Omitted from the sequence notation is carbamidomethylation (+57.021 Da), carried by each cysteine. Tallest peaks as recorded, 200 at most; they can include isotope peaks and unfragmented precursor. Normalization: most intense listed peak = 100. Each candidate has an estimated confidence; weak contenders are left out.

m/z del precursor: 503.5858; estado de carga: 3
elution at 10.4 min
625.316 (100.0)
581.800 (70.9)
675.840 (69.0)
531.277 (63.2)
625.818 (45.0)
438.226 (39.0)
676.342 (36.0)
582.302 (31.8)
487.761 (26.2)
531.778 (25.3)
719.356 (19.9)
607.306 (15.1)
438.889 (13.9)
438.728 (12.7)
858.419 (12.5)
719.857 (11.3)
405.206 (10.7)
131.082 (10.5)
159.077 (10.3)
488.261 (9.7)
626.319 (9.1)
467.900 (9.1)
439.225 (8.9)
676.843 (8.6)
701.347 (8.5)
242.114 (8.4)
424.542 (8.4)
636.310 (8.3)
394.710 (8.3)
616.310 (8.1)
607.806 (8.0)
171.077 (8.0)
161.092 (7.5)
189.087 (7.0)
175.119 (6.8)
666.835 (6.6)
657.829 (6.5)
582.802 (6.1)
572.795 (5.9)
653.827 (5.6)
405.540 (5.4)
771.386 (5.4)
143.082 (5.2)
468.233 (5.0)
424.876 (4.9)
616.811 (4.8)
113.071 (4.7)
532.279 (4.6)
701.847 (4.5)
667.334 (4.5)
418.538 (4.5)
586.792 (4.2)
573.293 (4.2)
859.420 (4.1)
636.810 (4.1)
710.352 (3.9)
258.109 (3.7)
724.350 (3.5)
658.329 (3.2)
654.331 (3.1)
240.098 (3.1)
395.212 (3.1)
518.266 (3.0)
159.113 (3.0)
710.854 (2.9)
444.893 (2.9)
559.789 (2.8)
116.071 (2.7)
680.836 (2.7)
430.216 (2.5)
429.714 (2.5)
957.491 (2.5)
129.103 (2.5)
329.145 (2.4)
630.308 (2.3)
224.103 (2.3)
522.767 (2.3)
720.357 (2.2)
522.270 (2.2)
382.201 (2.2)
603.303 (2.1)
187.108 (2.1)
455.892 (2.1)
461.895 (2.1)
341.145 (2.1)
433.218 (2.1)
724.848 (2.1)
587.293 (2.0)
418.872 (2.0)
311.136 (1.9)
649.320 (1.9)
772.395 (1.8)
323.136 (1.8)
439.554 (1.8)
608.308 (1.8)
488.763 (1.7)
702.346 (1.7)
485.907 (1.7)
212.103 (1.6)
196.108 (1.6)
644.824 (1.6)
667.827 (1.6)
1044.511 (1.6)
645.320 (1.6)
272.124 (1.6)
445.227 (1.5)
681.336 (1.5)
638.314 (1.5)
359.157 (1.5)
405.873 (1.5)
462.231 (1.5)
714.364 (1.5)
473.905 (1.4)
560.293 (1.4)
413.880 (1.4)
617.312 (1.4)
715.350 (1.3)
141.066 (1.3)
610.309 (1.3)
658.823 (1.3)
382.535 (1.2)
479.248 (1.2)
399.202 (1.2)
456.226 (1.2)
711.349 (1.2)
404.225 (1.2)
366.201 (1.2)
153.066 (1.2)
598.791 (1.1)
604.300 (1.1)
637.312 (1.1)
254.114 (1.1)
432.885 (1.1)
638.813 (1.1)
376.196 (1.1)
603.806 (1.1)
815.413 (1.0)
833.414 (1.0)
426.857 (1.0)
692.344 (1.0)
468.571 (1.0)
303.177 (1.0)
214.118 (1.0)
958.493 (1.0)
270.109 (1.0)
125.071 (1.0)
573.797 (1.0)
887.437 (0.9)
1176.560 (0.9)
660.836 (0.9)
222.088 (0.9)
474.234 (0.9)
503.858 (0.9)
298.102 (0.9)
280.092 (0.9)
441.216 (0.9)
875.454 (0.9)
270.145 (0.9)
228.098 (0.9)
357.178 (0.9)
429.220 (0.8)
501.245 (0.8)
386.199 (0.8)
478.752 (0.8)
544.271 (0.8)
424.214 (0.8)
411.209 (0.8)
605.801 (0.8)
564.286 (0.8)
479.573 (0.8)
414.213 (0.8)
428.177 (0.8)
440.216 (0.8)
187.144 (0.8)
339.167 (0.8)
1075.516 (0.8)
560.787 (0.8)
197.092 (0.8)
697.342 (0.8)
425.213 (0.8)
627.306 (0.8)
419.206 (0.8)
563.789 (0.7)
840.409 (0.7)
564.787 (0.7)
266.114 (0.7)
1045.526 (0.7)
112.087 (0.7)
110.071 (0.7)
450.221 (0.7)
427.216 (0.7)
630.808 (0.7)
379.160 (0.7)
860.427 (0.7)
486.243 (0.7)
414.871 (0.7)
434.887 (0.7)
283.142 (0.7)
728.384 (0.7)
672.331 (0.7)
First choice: ASTSTSVSGGRNTGAR (99%)
Elemental formula: C57H101N23O25
Share of listed intensity explained: 72%
Stretches of unproven order: G10-R11, G14-A15
Peak identities: [(112.087, "imm R-NH3"), (131.082, "a2"), (141.066, "b2-H2O"), (159.077, "b2"), (159.113, "internal-SV-CO"), (161.092, "internal-ST-CO"), (171.077, "internal-ST-H2O"), (175.119, "y1"), (187.108, "internal-SV"), (189.087, "internal-ST"), (242.114, "b3-H2O"), (303.177, "y3"), (329.145, "b4-H2O"), (366.201, "y7 2+"), (386.199, "y8-NH3 2+"), (394.710, "y8 2+"), (395.212, "y8 2+ isotope"), (404.225, "y4"), (429.220, "y9-H2O 2+"), (429.714, "y9-NH3 2+"), (430.216, "y9-NH3 2+ isotope"), (438.226, "y9 2+"), (438.728, "y9 2+ isotope"), (478.752, "y10-H2O 2+"), (479.248, "y10-NH3 2+"), (487.761, "y10 2+"), (488.261, "y10 2+ isotope"), (488.763, "y10 2+ 2nd isotope"), (501.245, "y5-NH3"), (518.266, "y5"), (522.270, "y11-H2O 2+"), (522.767, "y11-NH3 2+"), (531.277, "y11 2+"), (531.778, "y11 2+ isotope"), (532.279, "y11 2+ 2nd isotope"), (572.795, "y12-H2O 2+"), (573.293, "y12-H2O 2+ isotope"), (573.797, "y12-H2O 2+ 2nd isotope"), (581.800, "y12 2+"), (582.302, "y12 2+ isotope"), (582.802, "y12 2+ 2nd isotope"), (616.310, "y13-H2O 2+"), (616.811, "y13-H2O 2+ isotope"), (617.312, "y13-H2O 2+ 2nd isotope"), (625.316, "y13 2+"), (625.818, "y13 2+ isotope"), (626.319, "y13 2+ 2nd isotope"), (666.835, "y14-H2O 2+"), (667.334, "y14-H2O 2+ isotope"), (675.840, "y14 2+"), (676.342, "y14 2+ isotope"), (676.843, "y14 2+ 2nd isotope"), (710.352, "y15-H2O 2+"), (710.854, "y15-H2O 2+ isotope"), (711.349, "y15-H2O 2+ 2nd isotope"), (714.364, "y7-NH3"), (719.356, "y15 2+"), (719.857, "y15 2+ isotope"), (720.357, "y15 2+ 2nd isotope"), (771.386, "y8-NH3"), (772.395, "y8-NH3 isotope"), (858.419, "y9-NH3"), (859.420, "y9-NH3 isotope"), (860.427, "y9-NH3 2nd isotope"), (957.491, "y10-NH3"), (958.493, "y10-NH3 isotope"), (1044.511, "y11-NH3")]

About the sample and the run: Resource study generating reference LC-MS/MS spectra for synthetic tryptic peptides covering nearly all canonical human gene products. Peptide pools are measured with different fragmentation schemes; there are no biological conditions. Experimental condition: run type: standard. Ion dissociation was performed by HCD. No biological sample was used; the peptides were synthesised.